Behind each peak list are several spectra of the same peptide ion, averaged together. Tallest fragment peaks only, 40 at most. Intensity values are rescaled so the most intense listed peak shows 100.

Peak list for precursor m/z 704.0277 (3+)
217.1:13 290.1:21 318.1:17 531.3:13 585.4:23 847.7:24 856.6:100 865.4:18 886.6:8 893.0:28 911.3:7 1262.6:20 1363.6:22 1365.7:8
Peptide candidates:
  TLIAPNHTC[Carbamidomethyl]THMLNFALR | 60%
Annotated peaks:
1262.6 → y_10
1363.6 → y_11
856.6 → y_14++

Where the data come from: Species of origin: Zea mays. Ion dissociation was performed by HCD. Fragment m/z values are accurate only to about 0.5.